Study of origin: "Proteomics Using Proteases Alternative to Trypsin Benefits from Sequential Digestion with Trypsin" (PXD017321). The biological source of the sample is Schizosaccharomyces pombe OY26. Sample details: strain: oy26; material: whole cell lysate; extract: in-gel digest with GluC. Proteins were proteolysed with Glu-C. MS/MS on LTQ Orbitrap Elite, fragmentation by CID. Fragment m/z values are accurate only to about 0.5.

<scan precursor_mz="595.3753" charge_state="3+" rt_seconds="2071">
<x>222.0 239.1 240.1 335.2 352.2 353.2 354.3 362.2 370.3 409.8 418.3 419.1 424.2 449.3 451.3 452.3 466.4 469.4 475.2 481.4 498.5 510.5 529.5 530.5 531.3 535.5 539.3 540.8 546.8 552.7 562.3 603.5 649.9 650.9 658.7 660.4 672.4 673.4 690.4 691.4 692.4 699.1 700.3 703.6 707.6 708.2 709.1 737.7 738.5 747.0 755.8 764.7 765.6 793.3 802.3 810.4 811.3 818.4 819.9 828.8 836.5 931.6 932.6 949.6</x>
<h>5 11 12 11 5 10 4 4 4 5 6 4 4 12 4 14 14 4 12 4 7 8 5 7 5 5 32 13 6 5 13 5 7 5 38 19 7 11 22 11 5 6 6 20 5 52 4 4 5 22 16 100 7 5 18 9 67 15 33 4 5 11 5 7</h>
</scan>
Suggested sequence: QKIVKQKLKQLSSQK
Conf.: 99%
Modified residues: none
Monoisotopic mass: 1783.1044 Da
Precursor error: -0.2 ppm
Matched intensity: 56%
Bond coverage: 11 of 14
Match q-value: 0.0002
Source protein: Large ribosomal subunit protein eL34A (rpl3401, O42846)
Position in protein: 98-112
Taxon: Schizosaccharomyces pombe
Precursor neutral mass: 1783.104 Da
Matched peaks:
m/z 239.1: b2-H2O+
m/z 240.1: b2-NH3+
m/z 352.2: b3-H2O+
m/z 353.2: b3-NH3+
m/z 362.2: y3+
m/z 370.3: b3+
m/z 409.8: y7++
m/z 449.3: y4+
m/z 452.3: b4-NH3+
m/z 466.4: y8++
m/z 469.4: b4+
m/z 530.5: y9++
m/z 562.3: y5+
m/z 658.7: y11++
m/z 672.4: y6-H2O+
m/z 673.4: y6-NH3+
m/z 690.4: y6+
m/z 691.4: y6+ M+1
m/z 708.2: y12++
m/z 755.8: b13++ or y13-H2O++
m/z 764.7: y13++
m/z 810.4: b14-H2O++
m/z 818.4: y7+
m/z 819.9: b14++
m/z 836.5: b7-NH3+
m/z 931.6: y8+
m/z 932.6: y8+ M+1
m/z 949.6: b8-NH3+